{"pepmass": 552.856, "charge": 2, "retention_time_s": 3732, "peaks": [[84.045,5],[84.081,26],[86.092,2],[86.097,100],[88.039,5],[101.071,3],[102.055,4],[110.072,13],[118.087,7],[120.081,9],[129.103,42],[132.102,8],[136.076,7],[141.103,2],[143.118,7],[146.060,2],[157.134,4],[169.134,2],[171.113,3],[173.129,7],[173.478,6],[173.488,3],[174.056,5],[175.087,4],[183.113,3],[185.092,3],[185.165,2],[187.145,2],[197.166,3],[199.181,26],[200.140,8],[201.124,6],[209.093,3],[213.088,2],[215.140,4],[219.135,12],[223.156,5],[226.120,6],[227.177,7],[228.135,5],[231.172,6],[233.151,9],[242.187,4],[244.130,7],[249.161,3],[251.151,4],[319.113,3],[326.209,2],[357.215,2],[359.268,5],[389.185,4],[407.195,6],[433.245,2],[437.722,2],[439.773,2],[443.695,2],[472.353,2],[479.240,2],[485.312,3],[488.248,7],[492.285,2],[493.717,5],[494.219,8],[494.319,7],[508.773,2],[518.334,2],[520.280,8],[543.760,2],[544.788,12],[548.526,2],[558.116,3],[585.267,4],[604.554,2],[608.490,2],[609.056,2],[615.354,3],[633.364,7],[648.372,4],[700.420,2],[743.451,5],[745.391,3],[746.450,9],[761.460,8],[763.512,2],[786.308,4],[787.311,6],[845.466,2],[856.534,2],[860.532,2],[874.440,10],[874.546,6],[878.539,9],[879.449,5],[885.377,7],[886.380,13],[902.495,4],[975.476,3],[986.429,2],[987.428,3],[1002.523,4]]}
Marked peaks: 118.087: y1; 231.172: y2; 359.268: y3; 472.353: y4; 763.512: y6; 878.539: y7; 439.773: y7^2; 227.177: b2; 633.364: b5; 746.450: b6; 874.546: b7; 494.319: b8^2; 860.532: y7-H2O; 615.354: b5-H2O; 856.534: b7-H2O; 485.312: b8-H2O^2; 199.181: a2; 357.215: internal IDK; 407.195: internal DKY; 518.334: internal YIKL; 520.280: internal IDKY; 84.081: Imm-K-NH3; 86.097: Imm-L/I; 88.039: Imm-D; 136.076: Imm-Y
Assignment: IIDKYIKLV (confidence 99%)
Modifications: none
Matched intensity: 41%
Protein match: All-trans-retinol 13,14-reductase (RETSAT, Q6NUM9)

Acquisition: Sampled organism(s): Homo sapiens. The sample: run type: fraction series; strain: SK-N-MC expressing HLA-A*02:01; material: cells; health: Ewing sarcoma; treatment: interferon gamma; dose: 100 IU/mL; time: 24 h; extract: HLA class I peptides (bb7.2 immunoprecipitation); fraction: 3. No protease digestion was performed before the peptides were measured. Data were collected with HCD fragmentation on Orbitrap Fusion.